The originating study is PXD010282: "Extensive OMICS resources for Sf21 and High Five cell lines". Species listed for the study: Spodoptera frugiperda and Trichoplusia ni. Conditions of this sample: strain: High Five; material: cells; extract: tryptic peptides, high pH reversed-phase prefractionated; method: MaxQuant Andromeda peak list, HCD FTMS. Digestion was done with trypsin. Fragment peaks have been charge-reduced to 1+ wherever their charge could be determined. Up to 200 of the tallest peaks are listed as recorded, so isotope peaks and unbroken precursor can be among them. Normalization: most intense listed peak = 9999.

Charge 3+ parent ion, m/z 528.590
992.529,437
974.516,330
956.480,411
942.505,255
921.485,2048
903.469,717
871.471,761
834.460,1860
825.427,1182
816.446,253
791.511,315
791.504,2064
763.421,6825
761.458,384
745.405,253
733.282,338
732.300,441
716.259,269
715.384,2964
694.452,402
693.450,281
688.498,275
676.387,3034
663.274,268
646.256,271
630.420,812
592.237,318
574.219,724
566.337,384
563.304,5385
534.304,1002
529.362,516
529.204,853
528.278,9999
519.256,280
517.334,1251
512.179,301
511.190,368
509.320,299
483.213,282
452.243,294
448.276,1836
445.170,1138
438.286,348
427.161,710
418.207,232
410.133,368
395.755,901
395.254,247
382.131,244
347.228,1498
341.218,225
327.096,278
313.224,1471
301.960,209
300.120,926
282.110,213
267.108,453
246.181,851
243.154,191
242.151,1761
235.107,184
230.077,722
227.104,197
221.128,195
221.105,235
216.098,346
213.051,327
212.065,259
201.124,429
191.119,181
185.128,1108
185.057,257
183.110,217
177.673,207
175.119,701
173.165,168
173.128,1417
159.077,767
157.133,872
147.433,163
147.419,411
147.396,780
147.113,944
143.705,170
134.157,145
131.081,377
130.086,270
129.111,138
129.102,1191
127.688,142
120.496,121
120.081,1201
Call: DNNTFASASLDTTVK - 99%
Calculated mass: 1582.7475 Da
Cleavages seen: 12 of 14
Order not shown by the fragments: D1-N2, N3-T4
Ion assignments: 120.08 (immonium F), 129.10 (y1-H2O+), 130.09 (y1-NH3+), 131.08 (internal-AS-CO), 147.11 (y1+), 159.08 (internal-AS), 173.13 (internal-SL-CO), 201.12 (internal-SL), 212.07 (b2-H2O+), 213.05 (b2-NH3+), 216.10 (internal-NT), 230.08 (b2+), 246.18 (y2+), 327.10 (b3-NH3+), 347.23 (y3+), 427.16 (b4-H2O+), 445.17 (b4+), 448.28 (y4+), 452.24 (y9-H2O++), 563.30 (y5+), 574.22 (b5-H2O+), 592.24 (b5+), 646.26 (b6-NH3+), 663.27 (b6+), 676.39 (y6+), 732.30 (b7-H2O+), 733.28 (b7-NH3+), 745.41 (y7-H2O+), 763.42 (y7+), 816.45 (y8-H2O+), 834.46 (y8+), 903.47 (y9-H2O+), 921.49 (y9+), 974.52 (y10-H2O+), 992.53 (y10+)